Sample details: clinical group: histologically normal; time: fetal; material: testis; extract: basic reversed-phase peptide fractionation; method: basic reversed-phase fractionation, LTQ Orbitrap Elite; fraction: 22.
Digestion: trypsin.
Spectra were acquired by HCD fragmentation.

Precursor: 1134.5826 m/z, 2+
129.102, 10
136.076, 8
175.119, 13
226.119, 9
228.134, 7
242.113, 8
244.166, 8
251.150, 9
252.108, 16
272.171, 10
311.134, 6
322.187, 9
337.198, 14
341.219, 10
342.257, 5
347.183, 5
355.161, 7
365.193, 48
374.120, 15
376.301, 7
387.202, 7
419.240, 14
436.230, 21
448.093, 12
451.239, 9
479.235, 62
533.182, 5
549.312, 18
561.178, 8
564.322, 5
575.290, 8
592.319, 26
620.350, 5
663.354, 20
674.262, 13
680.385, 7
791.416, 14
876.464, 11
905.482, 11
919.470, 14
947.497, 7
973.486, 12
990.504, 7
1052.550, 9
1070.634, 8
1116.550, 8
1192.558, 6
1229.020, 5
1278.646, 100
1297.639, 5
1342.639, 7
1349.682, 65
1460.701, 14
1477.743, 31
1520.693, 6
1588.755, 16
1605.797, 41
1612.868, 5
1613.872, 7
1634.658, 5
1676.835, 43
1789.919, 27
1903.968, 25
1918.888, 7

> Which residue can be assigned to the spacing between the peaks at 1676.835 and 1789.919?
The spacing of 113.084 matches leucine or isoleucine (L/I), whose residue mass is 113.084.

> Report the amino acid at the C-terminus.
The residue is arginine (R).

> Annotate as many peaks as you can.
175.119 y_1 +R; 272.171 y_2 +P; 419.240 y_3 +F; 905.482 y_8; 1052.550 y_9 +F; 1278.646 y_11 +PE; 1349.682 y_12 +A; 1477.743 y_13 +Q; 1605.797 y_14 +Q; 1676.835 y_15 +A; 1789.919 y_16 +L; 1903.968 y_17 +N; 228.134 b_2 +[Carbamyl]-AL; 365.193 b_3 +H; 479.235 b_4 +N; 592.319 b_5 +L; 663.354 b_6 +A; 791.416 b_7 +Q; 919.470 b_8 +Q; 990.504 b_9 +A; 1460.701 y_13-NH3; 347.183 b_3-H2O; 575.290 b_5-NH3; 973.486 b_9-NH3; 337.198 a_3; 451.239 a_4; 564.322 a_5; 251.150 internal-LH; 252.108 internal-HN; 436.230 internal-HNLA

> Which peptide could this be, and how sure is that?
[Carbamyl]-ALHNLAQQAPEFSATQVFPR
Probability: 0.99
Other contenders: -